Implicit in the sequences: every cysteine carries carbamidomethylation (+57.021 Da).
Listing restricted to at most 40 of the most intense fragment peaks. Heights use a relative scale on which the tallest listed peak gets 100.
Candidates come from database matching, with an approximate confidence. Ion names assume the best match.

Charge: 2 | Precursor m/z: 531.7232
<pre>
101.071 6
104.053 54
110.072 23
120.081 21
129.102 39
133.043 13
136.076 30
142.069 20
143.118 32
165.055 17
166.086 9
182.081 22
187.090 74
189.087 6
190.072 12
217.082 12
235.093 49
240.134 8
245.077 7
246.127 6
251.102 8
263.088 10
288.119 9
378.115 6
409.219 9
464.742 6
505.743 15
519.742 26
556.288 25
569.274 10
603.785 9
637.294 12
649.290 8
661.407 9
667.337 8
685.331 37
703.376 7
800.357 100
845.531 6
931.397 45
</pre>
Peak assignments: 182.081 -> y1 +Y, 409.219 -> y3 +AR, 556.288 -> y4 +F, 685.331 -> y5 +E, 800.357 -> y6 +D, 931.397 -> y7 +M, 263.088 -> b2 +MM, 378.115 -> b3 +D, 245.077 -> b2-H2O, 235.093 -> a2, 104.053 -> imm M, 120.081 -> imm F, 136.076 -> imm Y
Candidates:
  MMDEFARY: confident
Mods: none | Error: +0.8 ppm | Intensity explained: 50% | From protein: Guided entry of tail-anchored proteins factor 1 (GET1, O00258) | Position in protein: 65-72 | Precursor neutral mass: 1061.432 Da | Peptide ends: one end was not made by the enzyme

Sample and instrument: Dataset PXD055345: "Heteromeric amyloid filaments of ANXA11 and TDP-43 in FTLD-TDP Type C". The sample derives from Homo sapiens. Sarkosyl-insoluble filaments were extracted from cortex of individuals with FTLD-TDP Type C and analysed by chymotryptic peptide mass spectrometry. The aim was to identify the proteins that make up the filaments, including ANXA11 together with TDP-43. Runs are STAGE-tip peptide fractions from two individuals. Enzyme used for proteolysis: chymotrypsin. Fragment spectra were generated by HCD and measured on Q Exactive Plus.